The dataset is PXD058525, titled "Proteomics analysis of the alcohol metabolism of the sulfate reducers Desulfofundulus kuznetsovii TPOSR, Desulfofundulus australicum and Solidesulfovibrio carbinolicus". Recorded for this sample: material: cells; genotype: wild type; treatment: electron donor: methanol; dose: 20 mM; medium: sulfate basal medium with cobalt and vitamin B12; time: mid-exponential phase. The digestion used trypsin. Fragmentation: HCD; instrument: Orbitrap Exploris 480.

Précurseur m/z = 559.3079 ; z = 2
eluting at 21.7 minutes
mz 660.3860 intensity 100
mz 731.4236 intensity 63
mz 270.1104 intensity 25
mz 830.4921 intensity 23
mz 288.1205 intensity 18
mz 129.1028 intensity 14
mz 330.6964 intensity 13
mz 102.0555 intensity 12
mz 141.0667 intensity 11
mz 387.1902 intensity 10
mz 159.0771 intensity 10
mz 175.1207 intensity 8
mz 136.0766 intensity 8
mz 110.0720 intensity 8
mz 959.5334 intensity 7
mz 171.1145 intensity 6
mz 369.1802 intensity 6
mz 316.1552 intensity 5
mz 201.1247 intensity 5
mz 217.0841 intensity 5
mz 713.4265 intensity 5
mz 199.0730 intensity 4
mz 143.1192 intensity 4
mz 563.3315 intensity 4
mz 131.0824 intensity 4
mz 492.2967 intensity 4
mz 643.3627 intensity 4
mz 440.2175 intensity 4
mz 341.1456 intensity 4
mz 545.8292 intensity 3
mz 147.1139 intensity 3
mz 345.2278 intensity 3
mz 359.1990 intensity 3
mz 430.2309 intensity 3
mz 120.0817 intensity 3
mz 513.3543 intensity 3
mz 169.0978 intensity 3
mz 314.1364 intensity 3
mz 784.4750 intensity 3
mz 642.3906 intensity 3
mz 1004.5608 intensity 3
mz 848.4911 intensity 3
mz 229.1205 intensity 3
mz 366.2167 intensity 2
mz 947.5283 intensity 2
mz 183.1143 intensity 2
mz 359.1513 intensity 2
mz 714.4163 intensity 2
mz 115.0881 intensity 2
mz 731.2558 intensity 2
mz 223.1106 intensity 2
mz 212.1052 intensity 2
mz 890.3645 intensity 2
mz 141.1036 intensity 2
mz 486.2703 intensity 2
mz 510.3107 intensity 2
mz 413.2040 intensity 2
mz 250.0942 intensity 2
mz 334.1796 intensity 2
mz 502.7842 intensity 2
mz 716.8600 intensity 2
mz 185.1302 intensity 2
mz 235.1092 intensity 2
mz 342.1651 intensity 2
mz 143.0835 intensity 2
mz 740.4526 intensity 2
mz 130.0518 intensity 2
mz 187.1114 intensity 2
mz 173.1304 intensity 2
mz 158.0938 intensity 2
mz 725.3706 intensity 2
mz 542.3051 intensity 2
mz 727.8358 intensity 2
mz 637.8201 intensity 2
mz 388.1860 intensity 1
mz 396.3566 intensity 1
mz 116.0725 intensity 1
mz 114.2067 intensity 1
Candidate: ASEVAPAFVAR
Confidence: confident
Modified residues: none
Monoisotopic mass: 1116.5928 Da
Error: +7.6 ppm
Share of listed intensity explained: 74%
Bond coverage: 8 of 10
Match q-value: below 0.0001
Source protein: Glycosyltransferase (C3Y92_19955, A0A4P6HTP5)
Precursor neutral mass: 1116.601 Da
Order taken from the database: A1-S2, V9-A10
Matched peaks: 102.0555 -> imm E, 120.0817 -> imm F, 131.0824 -> a2, 141.0667 -> b2-H2O, 141.1036 -> int(AP-CO), 143.1192 -> int(VA-CO), 158.0938 -> y1-NH3, 159.0771 -> b2, 169.0978 -> int(AP), 171.1145 -> int(VA), 175.1207 -> y1, 199.0730 -> int(SE-H2O), 201.1247 -> int(EV-CO), 217.0841 -> int(SE), 229.1205 -> int(EV), 270.1104 -> b3-H2O, 288.1205 -> b3, 330.6964 -> y6²⁺, 345.2278 -> y3, 366.2167 -> y7²⁺, 369.1802 -> b4-H2O, 387.1902 -> b4, 440.2175 -> b5-H2O, 486.2703 -> int(PAFVA), 492.2967 -> y4, 563.3315 -> y5, 643.3627 -> y6-NH3, 660.3860 -> y6, 731.4236 -> y7, 830.4921 -> y8, 959.5334 -> y9